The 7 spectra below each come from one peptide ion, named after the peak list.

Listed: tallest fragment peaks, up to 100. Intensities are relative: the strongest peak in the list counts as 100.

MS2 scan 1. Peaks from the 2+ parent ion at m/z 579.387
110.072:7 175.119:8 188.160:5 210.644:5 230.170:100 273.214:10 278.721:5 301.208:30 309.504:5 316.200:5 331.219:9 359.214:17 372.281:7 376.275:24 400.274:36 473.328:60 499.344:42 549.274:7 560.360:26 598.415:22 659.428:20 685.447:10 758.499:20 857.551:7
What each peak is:
376.275  y1 +K[TMT6plex]
473.328  y2 +P
560.360  y3 +S
659.428  y4 +V
758.499  y5 +V
301.208  b1 +[TMT6plex]-A
400.274  b2 +V
499.344  b3 +V
598.415  b4 +V
685.447  b5 +S
273.214  a1
372.281  a2
230.170  whole tag
Likeliest peptide: [TMT6plex]-AVVVSPK[TMT6plex]
Match probability: 99%
Other candidates: none close

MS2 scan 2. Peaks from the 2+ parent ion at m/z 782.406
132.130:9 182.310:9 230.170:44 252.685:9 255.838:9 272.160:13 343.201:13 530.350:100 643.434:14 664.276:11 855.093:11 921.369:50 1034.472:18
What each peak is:
530.350  y3 +PGK[TMT6plex]
643.434  y4 +I
664.276  b3 +[TMT6plex]-C[Carbamidomethyl]C[Carbamidomethyl]N
921.369  b5 +QE
1034.472  b6 +I
230.170  whole tag
Likeliest peptide: [TMT6plex]-C[Carbamidomethyl]C[Carbamidomethyl]NQEIPGK[TMT6plex]
Match probability: 90%
Other candidates: none close

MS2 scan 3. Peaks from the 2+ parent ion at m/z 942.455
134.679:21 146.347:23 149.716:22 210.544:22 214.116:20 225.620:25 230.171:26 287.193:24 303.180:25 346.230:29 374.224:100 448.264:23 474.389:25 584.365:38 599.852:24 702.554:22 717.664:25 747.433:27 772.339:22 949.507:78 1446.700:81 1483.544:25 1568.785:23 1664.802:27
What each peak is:
303.180  y2 +QR
287.193  b1 +[TMT6plex]-G
374.224  b2 +S
584.365  b4 +PL
747.433  b5 +Y
949.507  b7 +MA
1446.700  y12-CH4SO
346.230  a2
230.171  whole tag
Likeliest peptide: [TMT6plex]-GSPLYMAPEM[Oxidation]VC[Carbamidomethyl]QR
Match probability: 90%
Other candidates: none close

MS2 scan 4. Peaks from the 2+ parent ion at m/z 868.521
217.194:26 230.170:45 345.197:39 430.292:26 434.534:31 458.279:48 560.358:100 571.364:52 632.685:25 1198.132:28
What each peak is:
560.358  y3 +PSK[TMT6plex]
345.197  b1 +[TMT6plex]-D
458.279  b2 +L
571.364  b3 +L
430.292  a2
230.170  whole tag
Likeliest peptide: [TMT6plex]-DLLPSPAGPVPSK[TMT6plex]
Match probability: 90%
Other candidates: none close

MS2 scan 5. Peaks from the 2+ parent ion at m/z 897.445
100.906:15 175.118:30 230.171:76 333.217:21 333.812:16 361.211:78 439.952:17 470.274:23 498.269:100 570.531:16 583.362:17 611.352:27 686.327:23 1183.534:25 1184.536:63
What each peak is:
175.118  y1 +R
686.327  y5
1183.534  y10
361.211  b1 +[TMT6plex]-M
498.269  b2 +H
611.352  b3 +L
333.217  a1
470.274  a2
583.362  a3
230.171  whole tag
Likeliest peptide: [TMT6plex]-MHLPSPTDSNFYR
Match probability: 90%
Other candidates: none close

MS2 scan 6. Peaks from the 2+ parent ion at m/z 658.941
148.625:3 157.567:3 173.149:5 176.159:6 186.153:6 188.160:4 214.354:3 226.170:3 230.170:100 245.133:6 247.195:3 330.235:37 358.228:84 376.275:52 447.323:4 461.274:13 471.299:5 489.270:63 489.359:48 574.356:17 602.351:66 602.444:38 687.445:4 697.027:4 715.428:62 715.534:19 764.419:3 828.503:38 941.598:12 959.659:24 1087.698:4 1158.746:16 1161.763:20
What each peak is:
376.275  y1 +K[TMT6plex]
489.359  y2 +L
602.444  y3 +I
715.534  y4 +L
959.659  y6 +ML
358.228  b1 +[TMT6plex]-Q
489.270  b2 +M
602.351  b3 +L
715.428  b4 +L
941.598  b6 +IL
330.235  a1
461.274  a2
574.356  a3
687.445  a4
245.133  ML internal
471.299  MLLI internal
230.170  whole tag
Likeliest peptide: [TMT6plex]-QMLLILK[TMT6plex]
Match probability: 99%
Other candidates: none close

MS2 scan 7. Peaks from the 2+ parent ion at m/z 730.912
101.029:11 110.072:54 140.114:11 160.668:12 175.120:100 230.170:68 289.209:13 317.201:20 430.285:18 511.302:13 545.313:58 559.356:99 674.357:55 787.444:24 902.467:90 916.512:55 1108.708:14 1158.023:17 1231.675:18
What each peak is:
175.120  y1 +R
559.356  y5
916.512  y8 +EID
317.201  b1 +[TMT6plex]-S
430.285  b2 +L
545.313  b3 +D
674.357  b4 +E
787.444  b5 +I
902.467  b6 +D
289.209  a1
230.170  whole tag
Likeliest peptide: [TMT6plex]-SLDEIDLSALR
Match probability: 99%
Other candidates: none close

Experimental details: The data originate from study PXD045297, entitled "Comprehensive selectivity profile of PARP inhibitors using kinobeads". The sample was prepared from Homo sapiens. Lysate mix (HEK293, K-562, placenta, HepG2) incubated with kinobeads and inhibitor dose series (30 uM start, 5-fold dilution); TMT labelled, no offline fractionation, Orbitrap LC-MS/MS. The digesting enzyme was trypsin.